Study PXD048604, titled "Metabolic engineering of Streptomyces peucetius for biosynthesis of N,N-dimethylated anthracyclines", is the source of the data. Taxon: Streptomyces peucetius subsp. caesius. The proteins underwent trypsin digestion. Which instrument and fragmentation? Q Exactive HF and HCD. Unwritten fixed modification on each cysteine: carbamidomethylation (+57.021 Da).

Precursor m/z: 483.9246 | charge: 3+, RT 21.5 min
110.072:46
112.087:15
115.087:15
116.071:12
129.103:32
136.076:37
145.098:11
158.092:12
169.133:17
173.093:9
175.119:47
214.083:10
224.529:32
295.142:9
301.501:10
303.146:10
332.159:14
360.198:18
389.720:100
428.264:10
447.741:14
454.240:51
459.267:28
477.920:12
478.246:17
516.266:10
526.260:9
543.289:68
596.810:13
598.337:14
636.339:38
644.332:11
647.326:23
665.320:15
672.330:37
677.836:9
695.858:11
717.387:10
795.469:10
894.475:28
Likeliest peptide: RTAVDEYRVQGR [confident, 99%]
Mods: none; Chemical formula: C60H100N22O20; Calculated mass: 1448.7484 Da; Matched intensity: 61%; Cleavages seen: 8 of 11; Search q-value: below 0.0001; Measured neutral mass: 1448.752 Da; Residues the ladder does not order: A3-V4, Y7-R8, Q10-G11
Annotated peaks:
- 112.09: immonium R-NH3
- 136.08: immonium Y
- 145.10: int. TA-CO
- 158.09: y1-NH3
- 173.09: int. TA
- 175.12: y1
- 360.20: y3
- 389.72: y6++
- 428.26: b4
- 454.24: y7++
- 459.27: y4
- 477.92: precursor-H2O+++
- 478.25: precursor-NH3+++
- 526.26: b5-NH3
- 543.29: b5
- 596.81: y10++
- 598.34: y5-NH3
- 644.33: a6
- 647.33: y11++
- 672.33: b6